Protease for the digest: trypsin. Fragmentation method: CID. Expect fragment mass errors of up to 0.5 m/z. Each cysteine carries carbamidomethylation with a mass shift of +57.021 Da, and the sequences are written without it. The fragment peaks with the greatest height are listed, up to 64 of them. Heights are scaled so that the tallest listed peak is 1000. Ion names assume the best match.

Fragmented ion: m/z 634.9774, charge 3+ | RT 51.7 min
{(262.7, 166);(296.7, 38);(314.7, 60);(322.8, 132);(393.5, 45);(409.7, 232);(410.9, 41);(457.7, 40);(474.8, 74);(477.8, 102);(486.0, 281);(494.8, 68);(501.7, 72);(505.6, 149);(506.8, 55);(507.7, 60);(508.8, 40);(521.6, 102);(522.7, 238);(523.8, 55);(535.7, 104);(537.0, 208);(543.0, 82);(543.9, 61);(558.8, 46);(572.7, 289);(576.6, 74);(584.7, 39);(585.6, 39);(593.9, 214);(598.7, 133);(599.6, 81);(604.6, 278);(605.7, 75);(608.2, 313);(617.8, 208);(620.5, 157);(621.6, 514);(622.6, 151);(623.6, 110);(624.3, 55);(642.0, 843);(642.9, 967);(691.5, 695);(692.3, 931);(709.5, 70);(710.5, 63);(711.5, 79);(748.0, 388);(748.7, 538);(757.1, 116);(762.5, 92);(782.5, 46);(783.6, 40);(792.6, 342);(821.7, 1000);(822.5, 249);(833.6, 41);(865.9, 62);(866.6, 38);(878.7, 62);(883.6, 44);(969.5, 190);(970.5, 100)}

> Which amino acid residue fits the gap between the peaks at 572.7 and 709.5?
The gap amounts to 136.8; the matching residue is histidine (H) at residue mass 137.1.

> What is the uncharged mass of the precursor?
1901.910 Da, where the mass equals 3 times (m/z − 1.00728).

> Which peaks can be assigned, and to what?
mz,ion
572.7,y4
709.5,y5 +H
543.0,y8^2+ +DPY
642.0,y10^2+ +PT
748.0,y12^2+ +LV
821.7,y13^2+ +F
878.7,y14^2+ +N
522.7,b4
621.6,b5 +V
604.6,b5-17
691.5,y11^2+ or y5-18
523.8,b4 13C
605.7,b5-17 13C
622.6,b5 13C

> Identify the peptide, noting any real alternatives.
FNFLVPTDPYHAYYR
ID confidence: near certain

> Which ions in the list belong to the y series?
y4, y5, y8, y10, y12, y13 and y14.

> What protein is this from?
Splicing factor 3A subunit 1 (CHLRE_06g307450v5, A0A2K3DRF1), residues 97 to 111.